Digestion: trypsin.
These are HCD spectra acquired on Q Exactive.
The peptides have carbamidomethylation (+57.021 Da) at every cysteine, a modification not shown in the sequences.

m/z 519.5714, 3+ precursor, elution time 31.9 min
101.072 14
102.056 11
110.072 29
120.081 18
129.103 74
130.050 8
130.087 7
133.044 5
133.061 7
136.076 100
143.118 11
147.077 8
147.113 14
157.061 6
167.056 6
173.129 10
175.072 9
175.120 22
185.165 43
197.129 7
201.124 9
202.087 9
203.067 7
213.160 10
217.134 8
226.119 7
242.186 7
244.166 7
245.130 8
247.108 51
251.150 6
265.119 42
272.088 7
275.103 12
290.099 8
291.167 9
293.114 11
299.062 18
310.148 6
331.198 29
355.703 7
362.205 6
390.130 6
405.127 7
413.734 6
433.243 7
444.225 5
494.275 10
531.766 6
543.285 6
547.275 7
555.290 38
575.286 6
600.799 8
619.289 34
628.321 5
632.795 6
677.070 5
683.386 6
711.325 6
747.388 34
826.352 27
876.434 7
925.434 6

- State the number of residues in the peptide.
  The peptide is 13 residues long.

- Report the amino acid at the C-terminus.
  Arginine (R).

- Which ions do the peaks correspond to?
  y1+ 175.120
y5+ 619.289
y5++ 310.148
y6+ 747.388
y9++ 531.766
y10++ 575.286
y11++ 632.795
b2+ 293.114
y5-CH4SO+ 555.290
y6-CH4SO+ 683.386
y10-CH4SO++ 543.285
y11-CH4SO++ 600.799
b2-H2O+ 275.103
b3-H2O+ 390.130
a1+ 102.056
a2+ 265.119
DSS-H2O internal 272.088
DSS internal 290.099
DSSD internal 405.127
imm. Y 136.076

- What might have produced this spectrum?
  #1 EYDSSDLKPEAM[+15.9949]R [very strong]

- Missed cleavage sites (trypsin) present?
  No site was missed.